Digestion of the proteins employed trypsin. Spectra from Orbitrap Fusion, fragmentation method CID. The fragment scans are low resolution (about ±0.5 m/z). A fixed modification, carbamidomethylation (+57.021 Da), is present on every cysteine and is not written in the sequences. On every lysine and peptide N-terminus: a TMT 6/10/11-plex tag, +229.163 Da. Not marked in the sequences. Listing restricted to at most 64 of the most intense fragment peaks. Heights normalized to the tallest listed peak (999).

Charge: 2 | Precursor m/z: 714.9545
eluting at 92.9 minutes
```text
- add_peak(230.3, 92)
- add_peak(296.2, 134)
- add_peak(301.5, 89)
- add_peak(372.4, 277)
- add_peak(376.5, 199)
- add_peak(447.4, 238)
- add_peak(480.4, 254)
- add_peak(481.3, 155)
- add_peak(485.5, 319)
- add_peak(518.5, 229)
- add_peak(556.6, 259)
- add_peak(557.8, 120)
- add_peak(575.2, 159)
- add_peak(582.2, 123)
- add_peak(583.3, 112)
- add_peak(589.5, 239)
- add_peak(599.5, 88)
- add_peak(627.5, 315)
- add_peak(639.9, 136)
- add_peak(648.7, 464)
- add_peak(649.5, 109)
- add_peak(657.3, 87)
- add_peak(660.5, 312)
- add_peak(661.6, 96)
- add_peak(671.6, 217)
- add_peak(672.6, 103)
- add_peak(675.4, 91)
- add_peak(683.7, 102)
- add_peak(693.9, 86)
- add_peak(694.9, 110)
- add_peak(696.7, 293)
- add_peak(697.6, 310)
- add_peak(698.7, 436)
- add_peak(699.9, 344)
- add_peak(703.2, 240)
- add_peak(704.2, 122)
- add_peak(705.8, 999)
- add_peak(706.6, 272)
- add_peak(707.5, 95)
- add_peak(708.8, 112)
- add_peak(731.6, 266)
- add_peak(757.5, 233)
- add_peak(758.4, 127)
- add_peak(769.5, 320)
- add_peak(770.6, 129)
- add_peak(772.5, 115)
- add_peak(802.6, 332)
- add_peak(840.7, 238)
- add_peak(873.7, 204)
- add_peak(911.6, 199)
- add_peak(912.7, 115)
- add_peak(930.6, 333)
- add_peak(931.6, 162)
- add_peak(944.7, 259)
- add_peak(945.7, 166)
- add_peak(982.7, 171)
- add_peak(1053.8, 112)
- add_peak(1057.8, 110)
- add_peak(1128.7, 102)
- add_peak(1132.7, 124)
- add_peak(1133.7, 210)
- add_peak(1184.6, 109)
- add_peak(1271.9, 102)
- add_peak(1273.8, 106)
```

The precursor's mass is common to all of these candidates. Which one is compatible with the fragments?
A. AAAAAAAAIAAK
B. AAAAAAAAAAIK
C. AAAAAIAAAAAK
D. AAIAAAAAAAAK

AAIAAAAAAAAK, option D. How many b and y ions match? 10 for A, 6 for B, 16 for C and 22 for D.

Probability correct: 99%
Annotated peaks:
| m/z | ion |
|---|---|
| 705.8 | prec-H2O++ |
| 698.7 | b6 |
| 802.6 | y7 |
| 769.5 | b7 |
| 485.5 | b3 |
| 627.5 | b5 |
| 660.5 | y5 |
| 372.4 | b2 |
| 731.6 | y6 |
| 556.6 | b4 |
| 944.7 | y9 |
| 589.5 | y4 |
| 840.7 | b8 |
| 447.4 | y2 |
| 518.5 | y3 |
| 873.7 | y8 |
| 376.5 | y1 |
| 911.6 | b9 |
| 982.7 | b10 |
| 945.7 | y9 M+1 |
| 770.6 | b7 M+1 |
| 912.7 | b9 M+1 |
| 1053.8 | b11 |
| 1057.8 | y10 |
| 1128.7 | y11 |
| 661.6 | y5 M+1 |
| 301.5 | b1 |
| 599.5 | a5 |